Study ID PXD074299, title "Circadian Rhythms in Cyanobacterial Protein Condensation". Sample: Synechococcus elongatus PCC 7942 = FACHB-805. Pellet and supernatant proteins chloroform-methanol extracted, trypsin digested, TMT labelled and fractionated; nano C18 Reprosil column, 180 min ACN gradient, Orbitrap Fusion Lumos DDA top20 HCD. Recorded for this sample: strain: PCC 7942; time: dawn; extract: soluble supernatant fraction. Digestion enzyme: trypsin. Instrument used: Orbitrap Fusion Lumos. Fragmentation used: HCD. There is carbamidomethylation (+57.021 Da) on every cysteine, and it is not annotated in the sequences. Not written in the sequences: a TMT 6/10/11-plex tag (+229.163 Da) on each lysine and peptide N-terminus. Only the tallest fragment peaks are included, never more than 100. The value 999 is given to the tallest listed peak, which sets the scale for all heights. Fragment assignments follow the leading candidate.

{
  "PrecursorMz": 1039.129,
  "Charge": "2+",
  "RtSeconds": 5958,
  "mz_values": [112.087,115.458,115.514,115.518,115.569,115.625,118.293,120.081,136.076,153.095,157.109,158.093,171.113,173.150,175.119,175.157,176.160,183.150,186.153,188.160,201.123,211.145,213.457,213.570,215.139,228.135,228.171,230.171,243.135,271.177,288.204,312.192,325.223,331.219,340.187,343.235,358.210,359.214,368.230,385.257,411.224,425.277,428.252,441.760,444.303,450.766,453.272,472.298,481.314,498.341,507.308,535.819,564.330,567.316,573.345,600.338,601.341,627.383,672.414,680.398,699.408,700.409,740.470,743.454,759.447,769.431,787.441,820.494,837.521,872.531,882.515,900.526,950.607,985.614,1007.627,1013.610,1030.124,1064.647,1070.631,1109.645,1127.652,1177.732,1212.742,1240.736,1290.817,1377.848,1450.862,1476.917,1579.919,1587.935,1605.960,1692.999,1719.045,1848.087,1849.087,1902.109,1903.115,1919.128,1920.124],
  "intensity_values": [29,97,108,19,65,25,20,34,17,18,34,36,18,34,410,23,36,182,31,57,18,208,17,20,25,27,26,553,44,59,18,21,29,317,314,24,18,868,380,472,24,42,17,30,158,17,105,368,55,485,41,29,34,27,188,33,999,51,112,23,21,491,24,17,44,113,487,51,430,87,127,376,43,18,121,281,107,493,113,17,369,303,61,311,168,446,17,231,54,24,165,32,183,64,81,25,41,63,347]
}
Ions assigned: 601.34: b3 | 359.21: b1 | 230.17: cleaved tag | 1064.65: y10 | 700.41: b4 | 787.44: b5 | 498.34: y4 | 385.26: y3 | 1377.85: y13 | 837.52: y7 | 175.12: y1 | 368.23: y3-NH3 | 900.53: b6 | 1127.65: b9 | 472.30: b2 | 331.22: a1 | 340.19: PLE internal | 1240.74: b10 | 1177.73: y11 | 1013.61: b7 | 1476.92: y14 | 211.15: IP internal | 573.35: a3 | 1719.05: y16 | 183.15: IP-CO internal | 1290.82: y12 | 1605.96: y15 | 444.30: a2 | 882.52: b6-H2O | 1007.63: y9 | 769.43: b5-H2O | 1070.63: b8 | 672.41: a4 | 1030.12: precursor-H2O²⁺ | 453.27: IPLE internal | 872.53: a6 | 1212.74: a10 | 271.18: y2-NH3 | 481.31: y4-NH3 | 1579.92: b13 | 820.49: y7-NH3 | 627.38: y5 | 243.14: LE internal | 759.45: a5 | 950.61: y8 | 158.09: y1-NH3 | 157.11: y1-H2O | 1693.00: b14 | 112.09: imm. R-NH3 | 228.14: LGG internal | 215.14: LE-CO internal | 740.47: y6 | 201.12: SL internal | 985.61: a7 | 171.11: LG internal | 288.20: y2 | 1109.65: b9-H2O | 1450.86: b12
Best candidate: ELEVSLLGGIPLEIPLR 99%
Modifications: only the fixed ones
Formula: C93[13C]4H166N21[15N]O27
Calculated mass: 2076.2397 Da
Bond coverage: 16 of 16
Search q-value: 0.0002
Protein's organism: Synechococcus elongatus
Observed mass: 2076.243 Da
Order not shown by the fragments: none